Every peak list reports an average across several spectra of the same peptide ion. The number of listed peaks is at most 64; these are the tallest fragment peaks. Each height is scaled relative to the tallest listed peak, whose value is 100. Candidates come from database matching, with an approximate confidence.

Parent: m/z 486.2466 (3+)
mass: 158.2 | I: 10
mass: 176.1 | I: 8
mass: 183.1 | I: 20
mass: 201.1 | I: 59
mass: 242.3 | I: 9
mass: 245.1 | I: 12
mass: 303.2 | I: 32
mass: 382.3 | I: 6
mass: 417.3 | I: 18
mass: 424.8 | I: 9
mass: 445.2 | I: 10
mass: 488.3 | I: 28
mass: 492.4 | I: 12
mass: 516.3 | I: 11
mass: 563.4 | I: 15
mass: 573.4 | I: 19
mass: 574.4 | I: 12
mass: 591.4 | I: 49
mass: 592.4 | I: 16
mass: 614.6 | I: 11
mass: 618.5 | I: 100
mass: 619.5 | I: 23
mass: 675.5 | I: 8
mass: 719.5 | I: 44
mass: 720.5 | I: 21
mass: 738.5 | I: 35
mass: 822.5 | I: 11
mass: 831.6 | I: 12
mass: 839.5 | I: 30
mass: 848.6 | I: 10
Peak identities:
y2: 303.2
y5: 618.5
y6: 719.5
b6: 738.5
b7: 839.5
y1-17: 158.2
y7-18: 848.6
b5-18: 573.4
b7-17: 822.5
a5: 563.4
b5 or y10(2+): 591.4
y5+i: 619.5
Suggested sequence: KFDEAFTMALQR (90%)
Mods: none | Monoisotopic mass: 1455.7180 Da | Share of listed intensity explained: 57% | Order taken from the database: K1-F6, M8-L10, Q11-R12

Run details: Derived from Zea mays. Fragmentation method: HCD. Expect fragment mass errors of up to 0.5 m/z.